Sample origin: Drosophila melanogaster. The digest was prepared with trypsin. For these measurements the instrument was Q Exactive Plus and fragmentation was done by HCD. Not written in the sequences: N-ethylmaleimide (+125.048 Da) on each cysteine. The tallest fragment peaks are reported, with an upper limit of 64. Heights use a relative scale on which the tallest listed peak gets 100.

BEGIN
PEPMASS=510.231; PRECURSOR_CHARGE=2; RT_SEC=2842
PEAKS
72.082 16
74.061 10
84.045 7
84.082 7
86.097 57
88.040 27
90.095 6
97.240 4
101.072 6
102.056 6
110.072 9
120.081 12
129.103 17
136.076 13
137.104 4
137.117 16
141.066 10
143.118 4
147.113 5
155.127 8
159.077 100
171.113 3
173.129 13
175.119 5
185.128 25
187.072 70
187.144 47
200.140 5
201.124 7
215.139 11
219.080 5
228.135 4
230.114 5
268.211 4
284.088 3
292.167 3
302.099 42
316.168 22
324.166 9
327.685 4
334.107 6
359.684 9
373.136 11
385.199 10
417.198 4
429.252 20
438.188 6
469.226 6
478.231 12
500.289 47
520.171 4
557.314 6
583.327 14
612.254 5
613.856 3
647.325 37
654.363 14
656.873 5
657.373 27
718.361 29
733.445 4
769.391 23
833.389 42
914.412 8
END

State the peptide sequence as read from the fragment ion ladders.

Taking the precursor at m/z 510.231 with its charge of 2+, we get a neutral mass of 1018.447 Da.

y fragments, read from the C-terminus, starting with one water and one proton (19.018):
y1 185.128: +166.110 = R(+10.01)
y2 316.168: +131.040 = M
y3 429.252: +113.084 = L/I
y4 500.289: +71.037 = A
y5 647.325: +147.036 = M(+15.99)
y6 718.361: +71.036 = A
y7 833.389: +115.028 = D
Gap from the last y ion to MH+: 186.07 = a gap consistent with W, or A + D, or E + G

The b series is read from the N-terminus and starts from a proton (1.007):
b ion 187.072: +186.065 = a gap consistent with W, or A + D, or E + G
b ion 302.099: +115.027 = D
b ion 373.136: +71.037 = A
b ion 520.171: +147.035 = M(+15.99)

Reading, N- to C-terminus: [gap 186.065]DAM[Oxidation]ALMR[Label:13C(6)15N(4)] (unresolved stretches are given as masses). Any L could be I.

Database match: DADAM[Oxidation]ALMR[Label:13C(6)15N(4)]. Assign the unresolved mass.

186.065 Da is DA, whose residues add up to 186.064.
The peptide's calculated mass is 1018.445 Da.

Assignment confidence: firm, 99%
Peak labels:
86.097 → imm(L/I)
88.040 → a1+
159.077 → a2+
185.128 → y1+
187.072 → b2+
219.080 → int AM[Oxidation]
284.088 → b3-H2O+
292.167 → y5-CH4SO++
302.099 → b3+
316.168 → y2+
324.166 → y5++
327.685 → y6-CH4SO++
334.107 → int DAM[Oxidation]
359.684 → y6++
373.136 → b4+
385.199 → y7-CH4SO++
417.198 → y7++
429.252 → y3+
478.231 → precursor-CH4SO++
500.289 → y4+
520.171 → b5+
583.327 → y5-CH4SO+
647.325 → y5+
654.363 → y6-CH4SO+
718.361 → y6+
769.391 → y7-CH4SO+
833.389 → y7+